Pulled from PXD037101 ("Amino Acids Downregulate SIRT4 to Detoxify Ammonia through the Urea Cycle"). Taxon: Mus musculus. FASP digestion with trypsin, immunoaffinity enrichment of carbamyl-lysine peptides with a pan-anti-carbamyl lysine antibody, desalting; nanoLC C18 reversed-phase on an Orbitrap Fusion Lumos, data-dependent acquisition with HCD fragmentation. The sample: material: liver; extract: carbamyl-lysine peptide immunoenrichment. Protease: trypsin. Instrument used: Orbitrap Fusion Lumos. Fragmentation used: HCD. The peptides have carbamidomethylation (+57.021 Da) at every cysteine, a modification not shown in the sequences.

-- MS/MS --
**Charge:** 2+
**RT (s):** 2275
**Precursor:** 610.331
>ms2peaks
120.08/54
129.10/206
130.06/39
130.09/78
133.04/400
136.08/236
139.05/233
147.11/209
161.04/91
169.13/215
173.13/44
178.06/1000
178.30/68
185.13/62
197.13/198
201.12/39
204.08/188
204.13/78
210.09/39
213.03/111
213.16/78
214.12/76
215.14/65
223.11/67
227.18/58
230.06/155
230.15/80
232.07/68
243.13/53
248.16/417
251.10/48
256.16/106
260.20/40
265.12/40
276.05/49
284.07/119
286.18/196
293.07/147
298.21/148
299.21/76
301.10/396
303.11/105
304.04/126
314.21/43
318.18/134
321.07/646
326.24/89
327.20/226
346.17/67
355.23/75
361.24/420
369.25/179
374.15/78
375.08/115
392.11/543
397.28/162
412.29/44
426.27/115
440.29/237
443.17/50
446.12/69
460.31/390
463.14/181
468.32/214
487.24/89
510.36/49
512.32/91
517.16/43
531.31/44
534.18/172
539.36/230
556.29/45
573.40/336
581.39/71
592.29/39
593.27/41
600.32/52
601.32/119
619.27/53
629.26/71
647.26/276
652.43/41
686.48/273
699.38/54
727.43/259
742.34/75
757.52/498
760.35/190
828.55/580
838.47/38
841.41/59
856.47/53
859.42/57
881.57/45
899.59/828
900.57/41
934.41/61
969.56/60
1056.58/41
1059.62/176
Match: CCAAAIIVLTK
Confidence: 99%
Modified residues: only the fixed ones
Formula: C52H94N14O15S2
Organism: Mus musculus
Order not fixed by the main ion series: none
Peak annotations:
mz,ion
147.11,y1 +K
248.16,y2 +T
361.24,y3 +L
460.31,y4 +V
573.40,y5 +I
686.48,y6 +I
757.52,y7 +A
828.55,y8 +A
899.59,y9 +A
1059.62,y10 +C
321.07,b2 +CC
392.11,b3 +A
463.14,b4 +A
534.18,b5 +A
647.26,b6 +I
760.35,b7 +I
859.42,b8 +V
129.10,y1-H2O
130.09,y1-NH3
230.15,y2-H2O
629.26,b6-H2O
742.34,b7-H2O
841.41,b8-H2O
133.04,a1
293.07,a2
619.27,a6
601.32,precursor-H2O²⁺
185.13,internal-AI
197.13,internal-LT-H2O
204.08,internal-CA-CO
213.16,internal-IV
214.12,internal-AAA
215.14,internal-LT
227.18,internal-II
232.07,internal-CA
256.16,internal-AAI
298.21,internal-AII
303.11,internal-CAA
314.21,internal-VLT
326.24,internal-IIV
327.20,internal-AAAI
369.25,internal-AAII
374.15,internal-CAAA
397.28,internal-AIIV